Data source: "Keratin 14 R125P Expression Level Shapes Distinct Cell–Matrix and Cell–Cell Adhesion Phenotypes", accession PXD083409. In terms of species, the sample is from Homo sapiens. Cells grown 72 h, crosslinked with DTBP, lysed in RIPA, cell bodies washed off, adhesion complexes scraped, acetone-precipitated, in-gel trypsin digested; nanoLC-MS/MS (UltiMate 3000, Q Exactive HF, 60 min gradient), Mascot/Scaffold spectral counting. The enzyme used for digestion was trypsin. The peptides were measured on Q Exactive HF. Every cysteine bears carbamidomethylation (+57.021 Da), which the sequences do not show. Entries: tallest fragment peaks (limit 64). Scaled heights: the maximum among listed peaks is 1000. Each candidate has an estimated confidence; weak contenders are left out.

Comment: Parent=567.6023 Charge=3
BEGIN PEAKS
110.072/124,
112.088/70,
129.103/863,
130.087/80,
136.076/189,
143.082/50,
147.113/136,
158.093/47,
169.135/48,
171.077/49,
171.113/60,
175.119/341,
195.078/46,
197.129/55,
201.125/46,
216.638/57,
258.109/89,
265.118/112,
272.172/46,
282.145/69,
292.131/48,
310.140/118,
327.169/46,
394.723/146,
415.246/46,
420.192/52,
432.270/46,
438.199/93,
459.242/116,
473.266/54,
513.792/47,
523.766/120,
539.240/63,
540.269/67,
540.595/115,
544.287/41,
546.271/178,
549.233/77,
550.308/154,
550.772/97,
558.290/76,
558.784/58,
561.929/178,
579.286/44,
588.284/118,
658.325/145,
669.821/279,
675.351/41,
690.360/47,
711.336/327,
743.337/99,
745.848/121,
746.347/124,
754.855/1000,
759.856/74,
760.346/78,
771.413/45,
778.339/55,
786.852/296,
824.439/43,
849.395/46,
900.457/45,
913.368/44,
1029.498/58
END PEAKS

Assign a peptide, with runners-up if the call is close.
KSM(ox)YEEEINETRR (very strong)

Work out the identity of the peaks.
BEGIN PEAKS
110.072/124 [?],
112.088/70 [immonium R-NH3],
129.103/863 [?],
130.087/80 [?],
136.076/189 [immonium Y],
143.082/50 [?],
147.113/136 [?],
158.093/47 [y1-NH3],
169.135/48 [?],
171.077/49 [?],
171.113/60 [?],
175.119/341 [y1],
195.078/46 [?],
197.129/55 [?],
201.125/46 [?],
216.638/57 [y3++],
258.109/89 [?],
265.118/112 [?],
272.172/46 [?],
282.145/69 [?],
292.131/48 [?],
310.140/118 [?],
327.169/46 [?],
394.723/146 [y6++],
415.246/46 [y3-NH3],
420.192/52 [?],
432.270/46 [y3],
438.199/93 [?],
459.242/116 [y7++],
473.266/54 [?],
513.792/47 [?],
523.766/120 [y8++],
539.240/63 [?],
540.269/67 [?],
540.595/115 [?],
544.287/41 [y4-NH3],
546.271/178 [prec-CH4SO+++],
549.233/77 [?],
550.308/154 [?],
550.772/97 [?],
558.290/76 [?],
558.784/58 [?],
561.929/178 [prec-NH3+++],
579.286/44 [y9-H2O++],
588.284/118 [y9++],
658.325/145 [y5-NH3],
669.821/279 [y10++],
675.351/41 [y5],
690.360/47 [?],
711.336/327 [y11-CH4SO++],
743.337/99 [y11++],
745.848/121 [?],
746.347/124 [?],
754.855/1000 [y12-CH4SO++],
759.856/74 [?],
760.346/78 [?],
771.413/45 [y6-NH3],
778.339/55 [y12-NH3++],
786.852/296 [y12++],
824.439/43 [?],
849.395/46 [?],
900.457/45 [y7-NH3],
913.368/44 [b7],
1029.498/58 [y8-NH3]
END PEAKS

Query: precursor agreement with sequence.
Theoretical m/z 567.6018; mass error +0.9 ppm.

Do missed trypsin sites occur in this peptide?
Yes; the enzyme missed 2, after K1 and R12.

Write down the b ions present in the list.
b7.